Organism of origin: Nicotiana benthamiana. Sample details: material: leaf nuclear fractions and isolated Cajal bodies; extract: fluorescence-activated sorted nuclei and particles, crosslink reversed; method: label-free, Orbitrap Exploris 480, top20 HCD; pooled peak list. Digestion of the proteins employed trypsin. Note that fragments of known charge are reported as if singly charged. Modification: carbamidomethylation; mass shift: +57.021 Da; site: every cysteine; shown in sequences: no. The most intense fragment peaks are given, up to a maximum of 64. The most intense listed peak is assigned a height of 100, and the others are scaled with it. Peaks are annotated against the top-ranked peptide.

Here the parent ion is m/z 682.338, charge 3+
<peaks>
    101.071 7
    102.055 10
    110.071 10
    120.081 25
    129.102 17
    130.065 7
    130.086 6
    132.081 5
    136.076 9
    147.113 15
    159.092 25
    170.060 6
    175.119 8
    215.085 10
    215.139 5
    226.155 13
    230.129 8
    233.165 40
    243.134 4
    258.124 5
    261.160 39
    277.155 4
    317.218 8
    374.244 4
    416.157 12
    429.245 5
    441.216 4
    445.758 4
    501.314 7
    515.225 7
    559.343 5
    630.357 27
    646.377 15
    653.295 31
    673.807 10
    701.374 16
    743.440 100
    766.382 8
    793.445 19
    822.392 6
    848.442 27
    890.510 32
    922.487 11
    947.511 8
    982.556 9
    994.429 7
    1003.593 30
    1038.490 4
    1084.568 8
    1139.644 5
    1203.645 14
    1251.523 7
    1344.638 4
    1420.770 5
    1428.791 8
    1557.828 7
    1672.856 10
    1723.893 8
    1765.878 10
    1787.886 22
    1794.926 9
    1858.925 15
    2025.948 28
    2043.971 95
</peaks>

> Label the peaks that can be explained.
147.113 y1, 441.216 y3, 653.295 y5, 766.382 y6, 1203.645 y10, 1428.791 y12, 1557.828 y13, 1672.856 y14, 1787.886 y15, 1858.925 y16, 258.124 b2, 1038.490 b9, 129.102 y1-18, 130.086 y1-17, 1139.644 y10-64, 1723.893 y15-64, 1794.926 y16-64, 230.129 a2, 101.071 immonium Q, 102.055 immonium E, 120.081 immonium F, 159.092 immonium W

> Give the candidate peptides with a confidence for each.
1. WADDEPKPVIQLPDFM[Oxidation]K [99%]